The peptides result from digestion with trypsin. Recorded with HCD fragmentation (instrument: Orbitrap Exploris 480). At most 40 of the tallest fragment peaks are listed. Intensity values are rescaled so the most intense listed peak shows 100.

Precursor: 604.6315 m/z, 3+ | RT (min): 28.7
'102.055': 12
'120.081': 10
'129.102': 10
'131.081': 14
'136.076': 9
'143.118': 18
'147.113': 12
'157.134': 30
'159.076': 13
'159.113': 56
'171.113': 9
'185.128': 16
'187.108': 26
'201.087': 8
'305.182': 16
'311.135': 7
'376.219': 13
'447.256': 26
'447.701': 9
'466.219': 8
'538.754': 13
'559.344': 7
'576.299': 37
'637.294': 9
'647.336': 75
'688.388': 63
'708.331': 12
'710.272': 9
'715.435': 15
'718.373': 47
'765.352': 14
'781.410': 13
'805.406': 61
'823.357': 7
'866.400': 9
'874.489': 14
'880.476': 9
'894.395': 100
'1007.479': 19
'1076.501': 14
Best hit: ALEAHDAGELSAAEAASAK
Certainty: 0.99
Modified residues: none; Molecular formula: C75H122N22O30; Monoisotopic mass: 1810.8697 Da; Mass error: +1.6 ppm; Protein: Acyl-CoA dehydrogenase (C0Q91_22195, A0A126Y7M0); Position in protein: 308-326; Organism: Streptomyces albidoflavus; Measured neutral mass: 1810.873 Da
Ion assignments:
894.40 → b9+
647.34 → y7+
805.41 → y9+
718.37 → y8+
576.30 → y6+
157.13 → a2+
447.26 → y5+
1007.48 → b10+
185.13 → b2+
305.18 → y3+
765.35 → b8+
131.08 → int. SA-CO
1076.50 → b11-H2O+
538.75 → b11-H2O++
376.22 → y4+
159.08 → int. SA
147.11 → y1+
708.33 → b7+
102.06 → E immonium
129.10 → y1-H2O+
447.70 → b9++
866.40 → a9+
637.29 → b6+
201.09 → int. EA